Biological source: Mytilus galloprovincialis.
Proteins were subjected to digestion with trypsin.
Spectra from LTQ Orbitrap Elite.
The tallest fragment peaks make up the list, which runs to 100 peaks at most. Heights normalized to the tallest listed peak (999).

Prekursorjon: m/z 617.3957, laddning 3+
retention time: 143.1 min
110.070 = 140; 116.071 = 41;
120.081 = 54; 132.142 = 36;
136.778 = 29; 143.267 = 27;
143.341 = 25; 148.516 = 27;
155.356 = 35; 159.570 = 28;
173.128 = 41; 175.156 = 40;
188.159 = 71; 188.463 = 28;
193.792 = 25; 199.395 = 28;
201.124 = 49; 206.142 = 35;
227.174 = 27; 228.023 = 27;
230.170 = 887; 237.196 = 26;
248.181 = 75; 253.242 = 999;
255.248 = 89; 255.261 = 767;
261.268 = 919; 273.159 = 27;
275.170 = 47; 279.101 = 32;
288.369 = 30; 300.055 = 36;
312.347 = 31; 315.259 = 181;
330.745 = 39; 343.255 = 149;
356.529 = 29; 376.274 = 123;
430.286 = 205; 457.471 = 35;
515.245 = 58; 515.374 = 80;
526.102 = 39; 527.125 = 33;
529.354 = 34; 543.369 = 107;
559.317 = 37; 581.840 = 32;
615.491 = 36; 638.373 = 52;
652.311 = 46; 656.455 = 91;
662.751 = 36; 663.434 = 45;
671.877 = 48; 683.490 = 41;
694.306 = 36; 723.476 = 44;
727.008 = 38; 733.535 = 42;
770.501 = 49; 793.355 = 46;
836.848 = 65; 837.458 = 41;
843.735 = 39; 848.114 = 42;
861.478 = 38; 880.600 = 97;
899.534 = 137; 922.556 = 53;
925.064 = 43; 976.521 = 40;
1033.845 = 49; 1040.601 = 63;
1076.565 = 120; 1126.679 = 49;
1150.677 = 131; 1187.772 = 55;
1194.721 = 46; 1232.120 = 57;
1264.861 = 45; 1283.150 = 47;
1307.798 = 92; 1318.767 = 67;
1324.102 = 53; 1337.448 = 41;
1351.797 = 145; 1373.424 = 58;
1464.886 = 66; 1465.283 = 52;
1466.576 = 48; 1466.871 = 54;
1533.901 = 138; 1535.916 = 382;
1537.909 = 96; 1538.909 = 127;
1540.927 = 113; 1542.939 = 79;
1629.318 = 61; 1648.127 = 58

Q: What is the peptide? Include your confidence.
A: (tmt)-ISIINEAFK(tmt)K(tmt)
Match confidence: 0.99

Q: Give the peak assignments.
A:
230.170	tag ion
430.286	b(2)
315.259	a(1)
343.255	b(1)
899.534	b(6)
376.274	y(1)
543.369	b(3)
880.600	y(3)
1307.798	y(7)
656.455	b(4)
515.374	a(3)
120.081	imm F
770.501	b(5)
1194.721	y(6)
733.535	y(2)

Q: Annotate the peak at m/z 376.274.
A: What appears at m/z 376.274 is y(1), namely the last residue (K), charge 1+.

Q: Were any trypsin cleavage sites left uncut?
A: 1, namely after K9.